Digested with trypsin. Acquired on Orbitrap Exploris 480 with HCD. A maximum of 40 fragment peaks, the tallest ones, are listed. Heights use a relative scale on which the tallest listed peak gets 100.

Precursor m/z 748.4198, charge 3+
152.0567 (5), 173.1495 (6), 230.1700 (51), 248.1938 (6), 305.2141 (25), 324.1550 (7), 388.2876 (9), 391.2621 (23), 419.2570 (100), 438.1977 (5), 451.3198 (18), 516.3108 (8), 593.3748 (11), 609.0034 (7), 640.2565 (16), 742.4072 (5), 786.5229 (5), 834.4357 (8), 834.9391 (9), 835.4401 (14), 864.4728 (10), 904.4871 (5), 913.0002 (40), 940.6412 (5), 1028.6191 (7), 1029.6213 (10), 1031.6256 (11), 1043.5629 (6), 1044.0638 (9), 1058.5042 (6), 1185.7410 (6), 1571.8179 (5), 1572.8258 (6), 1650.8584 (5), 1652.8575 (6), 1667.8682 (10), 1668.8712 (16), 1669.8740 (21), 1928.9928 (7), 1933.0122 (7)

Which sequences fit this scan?
[TMTpro]-NPPENSDSGTGK[TMTpro]K[TMTpro]
Probability: 99%
Not ruled out: -

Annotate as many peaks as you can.
419.2570 b1
913.0002 y12²⁺
305.2141 tag ion
391.2621 a1
451.3198 y1
640.2565 int. PPENSD
593.3748 y6²⁺
864.4728 y11²⁺
516.3108 b2
609.0034 y12³⁺
324.1550 int. PPE
1058.5042 b7
1185.7410 y6
940.6412 y3
742.4072 b4
904.4871 y12-NH3²⁺
438.1977 int. PPEN